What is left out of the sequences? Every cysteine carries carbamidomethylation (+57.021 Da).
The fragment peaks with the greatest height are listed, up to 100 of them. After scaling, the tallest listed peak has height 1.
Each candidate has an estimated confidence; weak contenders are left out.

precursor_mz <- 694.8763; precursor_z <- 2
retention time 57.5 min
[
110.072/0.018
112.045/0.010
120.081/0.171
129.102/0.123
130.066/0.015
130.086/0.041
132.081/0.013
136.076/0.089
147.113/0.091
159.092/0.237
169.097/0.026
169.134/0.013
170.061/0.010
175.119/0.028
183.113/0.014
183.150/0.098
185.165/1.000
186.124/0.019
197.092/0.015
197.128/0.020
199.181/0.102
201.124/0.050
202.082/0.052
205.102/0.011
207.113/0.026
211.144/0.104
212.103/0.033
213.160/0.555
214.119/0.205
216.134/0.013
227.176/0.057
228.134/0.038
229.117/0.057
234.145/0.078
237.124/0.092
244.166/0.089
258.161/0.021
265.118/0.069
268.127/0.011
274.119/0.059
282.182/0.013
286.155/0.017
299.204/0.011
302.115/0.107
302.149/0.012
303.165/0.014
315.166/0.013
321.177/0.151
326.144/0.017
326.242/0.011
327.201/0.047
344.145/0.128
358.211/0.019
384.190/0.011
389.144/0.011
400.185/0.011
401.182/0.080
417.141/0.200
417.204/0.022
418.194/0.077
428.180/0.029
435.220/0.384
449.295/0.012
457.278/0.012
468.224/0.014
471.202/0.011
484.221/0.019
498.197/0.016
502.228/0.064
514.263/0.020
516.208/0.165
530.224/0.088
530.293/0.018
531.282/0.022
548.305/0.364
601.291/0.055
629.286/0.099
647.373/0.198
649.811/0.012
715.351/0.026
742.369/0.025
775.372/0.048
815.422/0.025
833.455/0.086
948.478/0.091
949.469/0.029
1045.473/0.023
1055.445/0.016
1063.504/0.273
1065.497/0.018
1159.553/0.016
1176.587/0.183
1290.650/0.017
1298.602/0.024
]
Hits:
- VLLDDWVINSSK, 0.99
Mods: none | Elemental formula: C63H101N15O20 | Monoisotopic mass: 1387.7347 Da | Error: +2.4 ppm | Cleavages seen: 10 of 11 | From protein: Oligopeptide ABC transporter substrate-bindingprotein (TPE_2092, S6A4N0) | Peptide ends: one end was not made by the enzyme
Peaks accounted for:
185.17 a2+
213.16 b2+
435.22 y4+
548.31 y5+
1063.50 y9+
159.09 immonium W
417.14 internal DDW
647.37 y6+
1176.59 y10+
516.21 internal DDWV
321.18 y3+
344.15 internal LDD
129.10 y1-H2O+
302.12 internal DW
199.18 internal LL-CO
948.48 y8+
147.11 y1+
530.22 internal LDDW
833.46 y7+
401.18 internal DWV
234.15 y2+
418.19 y4-NH3+
274.12 internal DW-CO
227.18 internal LL
229.12 internal LD
202.08 internal NS
201.12 internal LD-CO
327.20 internal VIN
130.09 y1-NH3+
228.13 internal IN
531.28 y5-NH3+
258.16 internal WV-CO
514.26 internal DWVI
530.29 y5-H2O+
286.16 internal WV
1159.55 y10-NH3+
303.17 y3-H2O+
315.17 internal INS
216.13 y2-H2O+
326.24 b3+

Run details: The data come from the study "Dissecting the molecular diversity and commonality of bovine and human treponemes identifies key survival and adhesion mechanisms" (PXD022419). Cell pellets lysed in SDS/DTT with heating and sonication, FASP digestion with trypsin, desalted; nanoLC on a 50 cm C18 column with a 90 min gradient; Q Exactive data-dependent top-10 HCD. Sample details: organism: Treponema pedis; material: cell pellet. The proteins were cleaved with trypsin. Mass spectrometer: Q Exactive.